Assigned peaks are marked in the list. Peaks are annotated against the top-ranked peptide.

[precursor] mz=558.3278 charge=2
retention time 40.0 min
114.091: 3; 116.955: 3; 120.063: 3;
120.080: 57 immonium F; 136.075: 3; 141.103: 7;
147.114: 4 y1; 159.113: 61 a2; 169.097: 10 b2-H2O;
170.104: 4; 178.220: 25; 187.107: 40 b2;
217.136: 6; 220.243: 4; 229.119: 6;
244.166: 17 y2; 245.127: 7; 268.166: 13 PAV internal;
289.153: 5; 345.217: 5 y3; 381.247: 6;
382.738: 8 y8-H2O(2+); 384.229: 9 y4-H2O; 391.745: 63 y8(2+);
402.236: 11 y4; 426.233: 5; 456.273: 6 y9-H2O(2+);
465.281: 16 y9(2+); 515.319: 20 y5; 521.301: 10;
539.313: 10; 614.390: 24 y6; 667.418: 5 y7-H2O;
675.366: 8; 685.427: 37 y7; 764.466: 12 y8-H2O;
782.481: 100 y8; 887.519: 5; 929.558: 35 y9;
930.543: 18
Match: SVFPAVIGTPK
Match confidence: secure
Chemical formula: C53H86N12O14 | Calculated monoisotopic mass: 1114.6386 Da | Mass error: +2.2 ppm | Share of listed intensity explained: 80% | Backbone bonds with an ion: 9 of 10 | Precursor neutral mass: 1114.641 Da

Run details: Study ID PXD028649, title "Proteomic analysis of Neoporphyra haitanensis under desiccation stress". The analysed material came from Pyropia haitanensis. The sample: material: thalli; treatment: hydrated (control). The proteins underwent trypsin digestion. Spectra were acquired by HCD fragmentation; the instrument was Orbitrap Fusion Lumos.